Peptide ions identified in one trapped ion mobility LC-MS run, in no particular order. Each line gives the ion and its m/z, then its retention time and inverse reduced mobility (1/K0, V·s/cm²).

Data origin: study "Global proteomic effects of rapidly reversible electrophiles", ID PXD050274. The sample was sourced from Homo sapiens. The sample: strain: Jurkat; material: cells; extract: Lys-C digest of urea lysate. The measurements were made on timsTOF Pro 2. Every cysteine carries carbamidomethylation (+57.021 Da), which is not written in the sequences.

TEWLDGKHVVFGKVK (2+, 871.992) RT 27.4 min; 1/K0 = 1.109
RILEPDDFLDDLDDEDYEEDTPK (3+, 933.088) RT 42.3 min; 1/K0 = 1.035
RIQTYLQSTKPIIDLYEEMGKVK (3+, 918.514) RT 39.5 min; 1/K0 = 1.160
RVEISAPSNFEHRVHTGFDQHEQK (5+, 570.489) RT 23.9 min; 1/K0 = 0.888
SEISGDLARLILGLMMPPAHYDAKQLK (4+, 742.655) RT 52.1 min; 1/K0 = 0.976
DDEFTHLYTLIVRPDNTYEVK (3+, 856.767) RT 43.3 min; 1/K0 = 1.046
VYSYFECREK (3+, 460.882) RT 23.4 min; 1/K0 = 0.763
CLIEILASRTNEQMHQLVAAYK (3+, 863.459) RT 44.1 min; 1/K0 = 1.056
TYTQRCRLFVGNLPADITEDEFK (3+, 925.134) RT 36.5 min; 1/K0 = 0.950
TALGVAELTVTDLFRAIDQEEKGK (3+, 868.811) RT 53.2 min; 1/K0 = 1.106
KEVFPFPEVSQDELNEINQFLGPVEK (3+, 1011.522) RT 50.3 min; 1/K0 = 1.044
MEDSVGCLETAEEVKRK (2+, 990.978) RT 23.6 min; 1/K0 = 1.141
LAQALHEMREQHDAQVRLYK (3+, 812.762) RT 22.8 min; 1/K0 = 0.999
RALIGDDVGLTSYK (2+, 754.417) RT 29.4 min; 1/K0 = 1.022
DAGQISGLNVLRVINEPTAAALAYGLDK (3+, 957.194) RT 49.0 min; 1/K0 = 1.098
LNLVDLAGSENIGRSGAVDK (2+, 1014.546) RT 34.8 min; 1/K0 = 1.274
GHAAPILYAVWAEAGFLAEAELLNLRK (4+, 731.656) RT 56.7 min; 1/K0 = 0.971
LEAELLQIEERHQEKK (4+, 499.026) RT 25.7 min; 1/K0 = 0.775
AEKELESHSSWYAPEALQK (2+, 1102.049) RT 27.1 min; 1/K0 = 1.212
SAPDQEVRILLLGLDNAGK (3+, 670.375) RT 44.2 min; 1/K0 = 0.922
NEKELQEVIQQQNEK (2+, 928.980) RT 24.6 min; 1/K0 = 1.127
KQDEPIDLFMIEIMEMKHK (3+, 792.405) RT 43.4 min; 1/K0 = 1.053
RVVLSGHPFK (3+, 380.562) RT 20.3 min; 1/K0 = 0.729
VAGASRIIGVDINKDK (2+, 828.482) RT 24.3 min; 1/K0 = 1.107
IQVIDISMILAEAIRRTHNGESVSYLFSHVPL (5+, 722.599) RT 55.3 min; 1/K0 = 0.954
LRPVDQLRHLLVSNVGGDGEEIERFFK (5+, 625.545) RT 44.0 min; 1/K0 = 0.948
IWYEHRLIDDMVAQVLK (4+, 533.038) RT 43.7 min; 1/K0 = 0.820
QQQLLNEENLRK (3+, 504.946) RT 22.6 min; 1/K0 = 0.810
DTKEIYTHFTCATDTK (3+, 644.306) RT 26.0 min; 1/K0 = 0.878
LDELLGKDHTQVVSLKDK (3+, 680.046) RT 25.8 min; 1/K0 = 0.956
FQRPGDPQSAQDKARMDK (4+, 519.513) RT 16.7 min; 1/K0 = 0.842
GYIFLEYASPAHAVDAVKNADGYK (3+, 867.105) RT 38.4 min; 1/K0 = 1.052
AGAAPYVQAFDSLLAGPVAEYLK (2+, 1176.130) RT 56.1 min; 1/K0 = 1.217
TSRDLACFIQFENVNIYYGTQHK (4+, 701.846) RT 39.4 min; 1/K0 = 0.929
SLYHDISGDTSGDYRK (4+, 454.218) RT 22.0 min; 1/K0 = 0.824
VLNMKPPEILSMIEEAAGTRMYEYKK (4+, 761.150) RT 46.3 min; 1/K0 = 0.980
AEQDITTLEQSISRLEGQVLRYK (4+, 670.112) RT 47.4 min; 1/K0 = 0.924
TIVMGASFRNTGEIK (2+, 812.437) RT 27.9 min; 1/K0 = 1.122
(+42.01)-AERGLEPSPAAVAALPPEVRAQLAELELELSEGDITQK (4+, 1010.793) RT 53.9 min; 1/K0 = 1.220
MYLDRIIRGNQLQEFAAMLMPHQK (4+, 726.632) RT 46.5 min; 1/K0 = 0.944
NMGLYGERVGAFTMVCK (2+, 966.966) RT 34.2 min; 1/K0 = 1.208